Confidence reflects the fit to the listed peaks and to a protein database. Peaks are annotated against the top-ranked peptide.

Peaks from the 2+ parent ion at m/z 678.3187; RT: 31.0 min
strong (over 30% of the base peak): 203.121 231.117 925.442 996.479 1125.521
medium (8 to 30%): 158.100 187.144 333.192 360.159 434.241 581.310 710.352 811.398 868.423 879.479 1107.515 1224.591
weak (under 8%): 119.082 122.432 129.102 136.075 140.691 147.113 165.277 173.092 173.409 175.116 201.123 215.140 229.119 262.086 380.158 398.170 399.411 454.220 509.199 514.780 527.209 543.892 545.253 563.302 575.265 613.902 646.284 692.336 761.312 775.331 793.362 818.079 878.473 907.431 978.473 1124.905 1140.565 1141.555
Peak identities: 203.12 a2, 1125.52 y10, 925.44 y8, 996.48 y9, 231.12 b2, 360.16 b3, 1107.52 y10-H2O, 868.42 y7, 581.31 y4, 333.19 y2, 434.24 y3, 811.40 y6, 1224.59 y11, 710.35 y5, 229.12 int. VE, 646.28 b7, 907.43 y8-H2O, 978.47 y9-H2O, 775.33 b8, 454.22 y8-H2O++, 147.11 y1, 201.12 int. VE-CO, 692.34 y5-H2O, 129.10 y1-H2O, 563.30 y4-H2O
Possible peptides:
  MVEAGGTEFTWK [very high]
PTMs: none
Precursor mass error: +0.1 ppm
Protein match: Polyribonucleotide nucleotidyltransferase (pnp, A0A0D8FYI0)
Position in protein: 196-207
Residues the ladder does not order: none

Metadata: The sample is from Ferrimicrobium acidiphilum DSM 19497. Sample details: strain: DSM 19497; material: cells. The digest was prepared with trypsin. Measured on Orbitrap Fusion (HCD).